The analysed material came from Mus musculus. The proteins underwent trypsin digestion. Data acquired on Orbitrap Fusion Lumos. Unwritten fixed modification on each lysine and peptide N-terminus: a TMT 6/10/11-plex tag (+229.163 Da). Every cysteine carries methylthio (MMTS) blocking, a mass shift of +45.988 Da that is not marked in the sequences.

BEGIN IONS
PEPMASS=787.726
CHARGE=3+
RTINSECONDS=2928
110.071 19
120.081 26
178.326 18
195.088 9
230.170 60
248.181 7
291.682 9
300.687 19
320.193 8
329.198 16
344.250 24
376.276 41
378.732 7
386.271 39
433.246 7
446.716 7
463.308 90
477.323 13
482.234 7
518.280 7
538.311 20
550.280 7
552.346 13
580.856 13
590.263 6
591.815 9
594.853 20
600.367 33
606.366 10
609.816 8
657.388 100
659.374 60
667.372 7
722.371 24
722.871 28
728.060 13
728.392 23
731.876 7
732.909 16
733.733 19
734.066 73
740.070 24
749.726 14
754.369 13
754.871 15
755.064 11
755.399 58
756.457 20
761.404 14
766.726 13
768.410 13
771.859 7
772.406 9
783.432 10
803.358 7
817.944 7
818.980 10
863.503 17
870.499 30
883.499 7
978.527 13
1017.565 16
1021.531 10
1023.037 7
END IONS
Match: RPS(ph)QNAM(ox)SFFNVGHSK
Confidence: very high
Theoretical neutral mass: 2360.1502 Da | Matched intensity: 49% | Bond coverage: 10 of 15 | Protein's organism: Mus musculus | Residues whose order the peaks leave open: P2-N5, M7-F9
What each peak is: 376.276 = y1, 463.308 = y2, 600.367 = y3, 300.687 = y3^2, 657.388 = y4, 329.198 = y4^2, 756.457 = y5, 378.732 = y5^2, 870.499 = y6, 1017.565 = y7, 386.271 = b1, 446.716 = b5^2, 482.234 = b6^2, 803.358 = b11^2, 291.682 = y3-H2O^2, 320.193 = y4-H2O^2, 552.346 = b3-H3PO4, 433.246 = b6-H3PO4^2, 550.280 = b8-H3PO4^2, 590.263 = b8-H2O^2, 754.369 = b11-H3PO4^2, 755.064 = precursor-H3PO4^3, 195.088 = GH internal, 110.071 = immonium H, 120.081 = immonium F, 230.170 = intact tag, 754.871 = b11-H3PO4^2+i